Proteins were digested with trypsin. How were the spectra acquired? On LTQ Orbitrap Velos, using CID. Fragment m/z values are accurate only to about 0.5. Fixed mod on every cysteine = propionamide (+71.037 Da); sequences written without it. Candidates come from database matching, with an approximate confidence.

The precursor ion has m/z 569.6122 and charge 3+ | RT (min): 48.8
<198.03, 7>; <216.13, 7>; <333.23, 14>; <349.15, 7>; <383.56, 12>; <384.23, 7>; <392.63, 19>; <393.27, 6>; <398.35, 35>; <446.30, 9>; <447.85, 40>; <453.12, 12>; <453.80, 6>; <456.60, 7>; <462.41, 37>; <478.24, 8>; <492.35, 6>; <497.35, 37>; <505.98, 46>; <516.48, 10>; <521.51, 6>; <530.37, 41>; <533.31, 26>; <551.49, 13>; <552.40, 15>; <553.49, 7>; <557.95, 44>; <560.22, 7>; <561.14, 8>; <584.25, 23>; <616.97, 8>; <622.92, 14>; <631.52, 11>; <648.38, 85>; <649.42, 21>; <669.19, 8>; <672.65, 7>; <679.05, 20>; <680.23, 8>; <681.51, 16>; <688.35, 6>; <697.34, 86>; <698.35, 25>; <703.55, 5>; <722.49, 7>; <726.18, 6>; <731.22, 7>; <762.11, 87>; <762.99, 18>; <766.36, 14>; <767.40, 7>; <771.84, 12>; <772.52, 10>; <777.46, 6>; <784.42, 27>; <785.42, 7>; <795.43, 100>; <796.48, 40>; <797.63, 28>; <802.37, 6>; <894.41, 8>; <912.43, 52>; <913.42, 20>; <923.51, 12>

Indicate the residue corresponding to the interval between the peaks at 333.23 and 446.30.
The gap is 113.07, which matches leucine or isoleucine (L/I), residue mass 113.08.

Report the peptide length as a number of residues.
A total of 15 residues.

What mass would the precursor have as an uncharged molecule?
The calculation (m/z − 1.00728) × 3 returns 1705.815 Da.

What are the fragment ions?
333.23	y3
392.63	b7++
398.35	y7++
446.30	y4
447.85	b8-H2O++
462.41	y8++
505.98	y9++
530.37	b9++
533.31	y5
584.25	b5
631.52	b11++
648.38	y6
649.42	y6 13C
679.05	b12-H2O++
697.34	b6
698.35	b6 13C
722.49	b13-H2O++
766.36	b7-H2O
767.40	b7-H2O 13C
771.84	b14-H2O++
777.46	y7-H2O
784.42	b7
785.42	b7 13C
795.43	y7
796.48	y7 13C
894.41	b8-H2O
912.43	b8
913.42	b8 13C
923.51	y8

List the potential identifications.
NPNEEISQFDSISVK [high, 99%]

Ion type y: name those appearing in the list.
y3, y4, y5, y6, y7, y8 and y9.

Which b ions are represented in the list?
b5, b6, b7, b8, b9 and b11.

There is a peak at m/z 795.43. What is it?
The ion y7 accounts for m/z 795.43: the last 7 residues (FDSISVK), charge 1+.